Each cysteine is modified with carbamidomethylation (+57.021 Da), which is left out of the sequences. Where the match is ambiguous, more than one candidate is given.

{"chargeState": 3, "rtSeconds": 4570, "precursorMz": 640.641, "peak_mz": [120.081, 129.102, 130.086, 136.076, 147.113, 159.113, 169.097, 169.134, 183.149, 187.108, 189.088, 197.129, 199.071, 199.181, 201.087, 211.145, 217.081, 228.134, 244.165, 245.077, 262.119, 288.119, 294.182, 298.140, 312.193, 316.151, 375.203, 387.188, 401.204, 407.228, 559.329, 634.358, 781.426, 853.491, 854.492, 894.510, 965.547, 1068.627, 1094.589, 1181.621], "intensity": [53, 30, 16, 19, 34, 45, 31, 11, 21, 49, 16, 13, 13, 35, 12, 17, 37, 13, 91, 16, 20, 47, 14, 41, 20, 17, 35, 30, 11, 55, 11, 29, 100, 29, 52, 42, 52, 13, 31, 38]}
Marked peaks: 147.113 is y1 | 129.102 is y1-H2O | 130.086 is y1-NH3 | 199.181 is a2 | 120.081 is F immonium
Possible identities:
1. LLDEFGTDFNKGFDSSK [60%]
Observed mass: 1918.901 Da
Looks chimeric with: VSEAIFNIYPK/2 at m/z 640.85, with 187.108 is b2 | 244.165 is y2 | 316.151 is b3 | 387.188 is b4 | 407.228 is y3 | 634.358 is y5 | 781.426 is y6 | 894.510 is y7 | 965.547 is y8 | 1094.589 is y9 | 1181.621 is y10

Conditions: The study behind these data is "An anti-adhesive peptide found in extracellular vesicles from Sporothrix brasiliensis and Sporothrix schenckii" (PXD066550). Sample from Sporothrix sp. Proteolysis was carried out with trypsin. Tandem mass spectra were obtained on Orbitrap Exploris 480 by means of HCD fragmentation.